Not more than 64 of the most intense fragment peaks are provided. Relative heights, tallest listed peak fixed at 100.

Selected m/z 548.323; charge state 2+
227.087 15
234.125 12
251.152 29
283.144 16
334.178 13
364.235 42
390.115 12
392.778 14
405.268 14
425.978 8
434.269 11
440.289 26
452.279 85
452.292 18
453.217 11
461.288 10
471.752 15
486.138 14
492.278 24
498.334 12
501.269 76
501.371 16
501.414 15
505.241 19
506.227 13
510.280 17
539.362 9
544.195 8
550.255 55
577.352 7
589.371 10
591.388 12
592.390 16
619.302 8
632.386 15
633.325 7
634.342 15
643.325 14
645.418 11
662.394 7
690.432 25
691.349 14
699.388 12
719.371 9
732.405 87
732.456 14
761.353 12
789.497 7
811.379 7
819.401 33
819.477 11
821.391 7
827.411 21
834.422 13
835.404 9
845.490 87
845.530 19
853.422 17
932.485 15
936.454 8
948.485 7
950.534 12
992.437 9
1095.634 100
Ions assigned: 732.41 -> y6 | 845.49 -> y7 | 251.15 -> b2 | 364.24 -> b3 | 690.43 -> b6 | 789.50 -> b7 | 1095.63 -> precursor | 440.29 -> internal IVQV
Peptide candidates:
1. LHIVQVVC(cam)K	almost certain
Modified residues: carbamidomethylation on C8
Matched intensity: 31%
Bond coverage: 4 of 8
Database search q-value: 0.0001
Protein: Chloride intracellular channel protein 1 (CLIC1, O00299)
Protein positions: 184-192
Protein's organism: Homo sapiens
Neutral mass: 1094.631 Da
Order not shown by the fragments: L1-H2, V4-V6, C8-K9

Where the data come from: organism=Homo sapiens. The proteins had been digested by trypsin.